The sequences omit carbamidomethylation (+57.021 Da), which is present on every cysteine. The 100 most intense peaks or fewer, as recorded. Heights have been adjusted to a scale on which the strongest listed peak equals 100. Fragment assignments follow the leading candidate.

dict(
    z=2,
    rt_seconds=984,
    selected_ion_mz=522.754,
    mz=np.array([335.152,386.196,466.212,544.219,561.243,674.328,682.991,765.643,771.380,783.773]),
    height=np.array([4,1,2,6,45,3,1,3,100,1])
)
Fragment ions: 335.15 y2 +CR, 561.24 y4 +PE, 674.33 y5 +I, 771.38 y6 +P, 386.20 y6++, 466.21 y7++ +C, 544.22 y4-NH3
Match: LCPIPECR
Assignment confidence: confident, 99%
Next best: none
Mods: only the fixed ones
Elemental formula: C43H73N13O13S2
Theoretical neutral mass: 1043.4892 Da
Explained intensity: 97%
Cleavages seen: 5 of 7
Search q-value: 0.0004
Stretches of unproven order: P5-E6, C7-R8

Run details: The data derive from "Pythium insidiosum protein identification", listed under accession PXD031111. Taxon: Pythium sp. PV So7. The study profiles the secreted/extracellular proteome (secretome) of the human and animal pathogenic oomycete Pythium insidiosum, strain Pi-S, a clinical isolate. Cell-free culture filtrates from cultures grown at ambient (25 °C) and body (37 °C) temperature were analysed in duplicate to find temperature-responsive secreted proteins. Cell-free culture filtrate from Sabouraud dextrose broth cultures (7 days), concentrated, separated by SDS-PAGE, gel lanes cut and in-gel trypsin digested; nano-LC C18 (45 min gradient), micrOTOF-Q II data-dependent MS/MS; Mascot search against the Pi-S genome. Sample conditions: strain: Pi-S; material: cell-free culture filtrate; medium: Sabouraud dextrose broth; time: 7 days; treatment: 37 °C (body temperature). For digestion, trypsin was used. Analysis was carried out on Bruker Daltonics micrOTOF series.